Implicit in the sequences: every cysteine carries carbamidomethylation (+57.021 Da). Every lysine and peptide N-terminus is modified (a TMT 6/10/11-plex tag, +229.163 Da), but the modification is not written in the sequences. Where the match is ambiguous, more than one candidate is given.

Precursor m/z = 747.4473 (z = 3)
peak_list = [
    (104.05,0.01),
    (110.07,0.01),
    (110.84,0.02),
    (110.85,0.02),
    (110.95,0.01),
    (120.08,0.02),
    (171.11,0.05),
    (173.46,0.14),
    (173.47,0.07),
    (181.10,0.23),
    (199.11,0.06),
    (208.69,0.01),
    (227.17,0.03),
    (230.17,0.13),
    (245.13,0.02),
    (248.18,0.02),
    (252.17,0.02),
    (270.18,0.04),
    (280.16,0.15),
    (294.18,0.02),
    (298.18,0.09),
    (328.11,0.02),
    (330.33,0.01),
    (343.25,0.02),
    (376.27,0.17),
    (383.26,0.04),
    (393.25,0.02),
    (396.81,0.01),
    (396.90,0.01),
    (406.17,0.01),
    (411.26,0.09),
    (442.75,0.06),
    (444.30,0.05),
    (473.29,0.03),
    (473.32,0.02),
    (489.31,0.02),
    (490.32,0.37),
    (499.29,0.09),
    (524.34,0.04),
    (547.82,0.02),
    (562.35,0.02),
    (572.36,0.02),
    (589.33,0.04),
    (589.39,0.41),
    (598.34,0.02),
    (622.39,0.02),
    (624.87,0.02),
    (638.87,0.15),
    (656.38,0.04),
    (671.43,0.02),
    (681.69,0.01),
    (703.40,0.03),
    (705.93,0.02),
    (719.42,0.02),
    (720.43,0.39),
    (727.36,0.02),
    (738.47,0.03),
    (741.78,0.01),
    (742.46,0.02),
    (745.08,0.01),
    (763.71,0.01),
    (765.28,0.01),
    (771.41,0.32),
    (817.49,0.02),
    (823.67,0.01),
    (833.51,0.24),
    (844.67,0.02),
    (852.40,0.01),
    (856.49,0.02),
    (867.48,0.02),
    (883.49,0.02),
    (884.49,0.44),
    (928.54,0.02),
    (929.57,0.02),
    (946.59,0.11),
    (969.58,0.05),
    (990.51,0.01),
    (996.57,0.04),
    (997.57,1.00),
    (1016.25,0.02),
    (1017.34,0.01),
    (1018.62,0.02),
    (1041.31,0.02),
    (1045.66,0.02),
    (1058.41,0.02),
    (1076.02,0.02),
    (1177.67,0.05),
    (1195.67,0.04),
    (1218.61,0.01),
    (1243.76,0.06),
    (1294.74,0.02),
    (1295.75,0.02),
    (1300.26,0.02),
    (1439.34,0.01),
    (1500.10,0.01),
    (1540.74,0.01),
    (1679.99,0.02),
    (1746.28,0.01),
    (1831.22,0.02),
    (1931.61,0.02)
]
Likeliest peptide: LTPDDLLPTVLLMVNK
Probability: 99%
PTMs: only the fixed ones
Theoretical neutral mass: 2239.3267 Da
Error: -3.0 ppm
Share of listed intensity explained: 76%
Bonds covered: 13 of 15
Precursor neutral mass: 2239.320 Da
Peak assignments:
mz,ion
376.27,y1
490.32,y2
589.39,y3
720.43,y4
833.51,y5
946.59,y6
1045.66,y7
1243.76,y9
622.39,y9++
343.25,b1
444.30,b2
656.38,b4
771.41,b5
884.49,b6
997.57,b7
1195.67,b9
1294.74,b10
473.29,y2-NH3
572.36,y3-NH3
703.40,y4-NH3
929.57,y6-NH3
1177.67,b9-H2O
856.49,a6
969.58,a7
171.11,internal TP-CO
181.10,internal TP-H2O
199.11,internal TP
227.17,internal LL
245.13,internal LM
280.16,internal PTV-H2O
298.18,internal PTV
328.11,internal PDD
411.26,internal LPTV
524.34,internal PTVLL
104.05,imm(M)
230.17,intact tag
1295.75,b10 isotope

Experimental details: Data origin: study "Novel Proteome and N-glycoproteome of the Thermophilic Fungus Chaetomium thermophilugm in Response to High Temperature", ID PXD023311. Sample source (organism): Thermochaetoides thermophila. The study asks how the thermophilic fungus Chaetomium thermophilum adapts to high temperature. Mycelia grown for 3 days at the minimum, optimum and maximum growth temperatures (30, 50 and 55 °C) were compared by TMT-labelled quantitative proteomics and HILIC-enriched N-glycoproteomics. Conditions of this sample: strain: CGMCC 3.17990; material: mycelium; medium: CCM medium; time: 3 days growth; temperature: 30, 50 and 55 °C mixed in one TMT set; fraction: 5. Proteins were digested with trypsin. MS instrument: Q Exactive Plus | fragmentation: HCD.